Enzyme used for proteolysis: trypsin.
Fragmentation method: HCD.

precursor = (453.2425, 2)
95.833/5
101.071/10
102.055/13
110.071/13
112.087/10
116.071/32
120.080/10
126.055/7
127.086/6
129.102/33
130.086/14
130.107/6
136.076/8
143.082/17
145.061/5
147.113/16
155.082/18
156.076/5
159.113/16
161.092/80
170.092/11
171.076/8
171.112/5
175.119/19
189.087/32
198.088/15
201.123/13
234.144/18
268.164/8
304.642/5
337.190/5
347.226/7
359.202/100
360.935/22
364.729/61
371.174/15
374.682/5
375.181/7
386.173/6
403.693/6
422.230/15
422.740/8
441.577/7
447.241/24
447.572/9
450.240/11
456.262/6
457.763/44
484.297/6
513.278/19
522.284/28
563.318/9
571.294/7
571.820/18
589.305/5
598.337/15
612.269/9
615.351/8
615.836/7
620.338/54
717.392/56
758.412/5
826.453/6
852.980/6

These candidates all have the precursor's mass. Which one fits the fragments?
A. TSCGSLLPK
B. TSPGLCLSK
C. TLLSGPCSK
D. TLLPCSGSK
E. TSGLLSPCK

Best fit: B

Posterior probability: 99%
Ions assigned: y1 +K (147.11), y2 +S (234.14), y3 +L (347.23), y4 +C (450.24), y5 +L (563.32), y6 +G (620.34), y7 +P (717.39), y7++ (359.20), b2 +TS (189.09), y1-H2O (129.10), y1-NH3 (130.09), b2-H2O (171.08), a2 (161.09), int. PGL (268.16), int. PGLC (371.17), int. PGLCLS (571.29), y1-H2O 13C (130.11)